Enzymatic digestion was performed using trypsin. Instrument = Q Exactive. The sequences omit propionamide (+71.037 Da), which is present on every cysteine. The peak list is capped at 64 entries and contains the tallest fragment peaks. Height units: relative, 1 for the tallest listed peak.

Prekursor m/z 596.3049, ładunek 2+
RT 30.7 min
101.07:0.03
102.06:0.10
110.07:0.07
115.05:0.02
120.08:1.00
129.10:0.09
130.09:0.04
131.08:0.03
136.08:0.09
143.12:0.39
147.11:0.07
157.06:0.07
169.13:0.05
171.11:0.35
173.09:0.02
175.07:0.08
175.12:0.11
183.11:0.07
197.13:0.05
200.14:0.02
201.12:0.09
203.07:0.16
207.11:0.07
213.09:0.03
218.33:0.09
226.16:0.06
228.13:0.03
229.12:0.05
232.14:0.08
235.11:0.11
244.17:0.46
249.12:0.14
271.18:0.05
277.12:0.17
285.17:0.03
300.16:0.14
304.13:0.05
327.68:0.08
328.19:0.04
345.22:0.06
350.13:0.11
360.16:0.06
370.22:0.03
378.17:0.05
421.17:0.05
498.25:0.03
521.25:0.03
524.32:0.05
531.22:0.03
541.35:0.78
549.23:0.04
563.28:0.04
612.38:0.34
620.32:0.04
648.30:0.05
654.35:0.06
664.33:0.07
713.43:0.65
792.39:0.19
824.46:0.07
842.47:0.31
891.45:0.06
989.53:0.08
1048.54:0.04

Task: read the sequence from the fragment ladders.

The 2+ precursor ion, m/z 596.3049, has neutral mass 1190.595 Da.

y-ion series, C-terminus onward, starting at 19.018 (water plus a proton):
y1 175.12: +156.10 = R
y2 232.14: +57.02 = G
y3 345.22: +113.08 = L/I
y5 541.35: +196.13 = possibly P + V
y6 612.38: +71.03 = A
y7 713.43: +101.05 = T
y8 842.47: +129.04 = E
y9 989.53: +147.06 = F
From the last y ion to the intact peptide (MH+): 202.07 = possibly A + M, or D + S

Stepping through the b ions from the N-terminus, beginning from a proton (1.007):
b2 203.07: +202.06 = possibly A + M, or D + S
b3 350.13: +147.06 = F

Result: <202.06>FETA<196.13>LGR, incomplete where a mass is shown. Leu and Ile weigh the same, so both are written L.

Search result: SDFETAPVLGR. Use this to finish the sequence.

SD accounts for the 202.06 gap (calc. 202.059).
PV accounts for the 196.13 gap (calc. 196.121).
The peptide's calculated mass is 1190.593 Da.

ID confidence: 99%
Fragment assignments: 102.06: immonium E, 120.08: immonium F, 143.12: LG-28 internal, 169.13: PV-28 internal, 171.11: LG internal, 173.09: TA internal, 175.07: a2, 175.12: y1, 197.13: PV internal, 203.07: b2, 232.14: y2, 249.12: FE-28 internal, 271.18: y5^2+, 277.12: FE internal, 345.22: y3, 350.13: b3, 360.16: FET-18 internal, 378.17: FET internal, 524.32: y5-17, 541.35: y5, 612.38: y6, 713.43: y7, 824.46: y8-18, 842.47: y8, 989.53: y9